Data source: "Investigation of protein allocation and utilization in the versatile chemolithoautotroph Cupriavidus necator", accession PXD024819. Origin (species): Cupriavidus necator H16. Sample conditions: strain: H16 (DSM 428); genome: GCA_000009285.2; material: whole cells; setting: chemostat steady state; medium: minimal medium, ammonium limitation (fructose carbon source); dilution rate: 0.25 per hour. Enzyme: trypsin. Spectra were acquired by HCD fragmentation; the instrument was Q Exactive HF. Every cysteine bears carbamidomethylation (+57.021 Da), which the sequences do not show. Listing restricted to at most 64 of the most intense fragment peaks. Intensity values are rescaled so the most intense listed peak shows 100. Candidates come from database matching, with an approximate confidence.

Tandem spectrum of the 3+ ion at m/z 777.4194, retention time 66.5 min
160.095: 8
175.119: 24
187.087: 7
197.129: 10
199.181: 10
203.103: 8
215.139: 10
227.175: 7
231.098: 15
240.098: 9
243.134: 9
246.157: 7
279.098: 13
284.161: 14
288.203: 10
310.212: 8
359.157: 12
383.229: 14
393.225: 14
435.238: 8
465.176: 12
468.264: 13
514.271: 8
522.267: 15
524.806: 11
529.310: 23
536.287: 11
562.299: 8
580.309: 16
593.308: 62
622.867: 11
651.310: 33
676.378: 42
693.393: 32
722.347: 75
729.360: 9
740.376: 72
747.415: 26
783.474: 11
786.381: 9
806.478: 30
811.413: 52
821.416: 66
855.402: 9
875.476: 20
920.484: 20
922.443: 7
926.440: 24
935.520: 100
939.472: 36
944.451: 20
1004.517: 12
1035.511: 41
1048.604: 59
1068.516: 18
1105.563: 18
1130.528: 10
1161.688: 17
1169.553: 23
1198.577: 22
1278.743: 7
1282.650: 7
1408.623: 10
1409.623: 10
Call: IEHSLLLEILTEQAFGTM(ox)IR
Posterior probability: 99%
Modifications: oxidation on M18
Calculated mass: 2329.2352 Da
Error: +0.5 ppm
Intensity explained: 62%
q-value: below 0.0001
Order not fixed by the main ion series: I1-E2, H3-L5
Ion assignments:
y1 175.119
y2 288.203
y3 435.238
y4 536.287
y5 593.308
y6 740.376
y7 811.413
y8 939.472
y9 1068.516
y10 1169.553
y11 1282.650
b2 243.134
b5 580.309
b6 693.393
b7 806.478
b8 935.520
b8 2+ 468.264
b9 1048.604
b9 2+ 524.806
b10 1161.688
y5-CH4SO 529.310
y6-CH4SO 676.378
y7-CH4SO 747.415
y8-CH4SO 875.476
y8-NH3 922.443
y9-CH4SO 1004.517
y10-CH4SO 1105.563
b5-H2O 562.299
b11-H2O 2+ 622.867
a2 215.139
internal LL-CO 199.181
internal TE-CO 203.103
internal LL 227.175
internal TE 231.098
internal TEQ 359.157